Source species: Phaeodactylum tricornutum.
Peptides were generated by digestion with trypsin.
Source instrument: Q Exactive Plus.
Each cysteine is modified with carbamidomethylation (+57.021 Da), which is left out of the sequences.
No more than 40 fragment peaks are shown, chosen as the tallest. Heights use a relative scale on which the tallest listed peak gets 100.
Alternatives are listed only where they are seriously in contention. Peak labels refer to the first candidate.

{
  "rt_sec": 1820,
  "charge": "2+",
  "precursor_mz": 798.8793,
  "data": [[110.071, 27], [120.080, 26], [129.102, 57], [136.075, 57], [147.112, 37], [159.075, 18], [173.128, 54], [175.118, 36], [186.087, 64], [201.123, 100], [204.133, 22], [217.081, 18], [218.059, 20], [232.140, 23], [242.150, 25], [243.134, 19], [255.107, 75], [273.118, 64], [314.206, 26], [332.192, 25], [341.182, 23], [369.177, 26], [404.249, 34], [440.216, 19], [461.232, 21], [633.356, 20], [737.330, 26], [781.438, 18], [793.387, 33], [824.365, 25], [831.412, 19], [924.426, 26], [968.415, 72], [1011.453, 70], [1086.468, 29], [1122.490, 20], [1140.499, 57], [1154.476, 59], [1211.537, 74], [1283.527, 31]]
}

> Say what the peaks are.
129.10 = y(1)-H2O; 147.11 = y(1); 159.08 = internal GT; 173.13 = internal SL-CO; 186.09 = b(2); 201.12 = internal SL; 217.08 = internal ES; 255.11 = b(3)-H2O; 273.12 = b(3); 369.18 = b(4)-NH3; 404.25 = y(4); 440.22 = b(5)-NH3; 633.36 = y(6); 793.39 = y(7); 924.43 = y(8); 1011.45 = y(9); 1122.49 = y(10)-H2O; 1140.50 = y(10); 1211.54 = y(11)

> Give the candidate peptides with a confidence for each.
ANSLAESMCTQGTVK (90%)

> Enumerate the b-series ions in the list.
b2 and b3.

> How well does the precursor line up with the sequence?
Against the calculated m/z of 798.8714, the error is +9.8 ppm.

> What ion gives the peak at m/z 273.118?
m/z 273.118: b(3), the first 3 residues (ANS), charge 1+.

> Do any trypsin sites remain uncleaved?
Zero missed sites.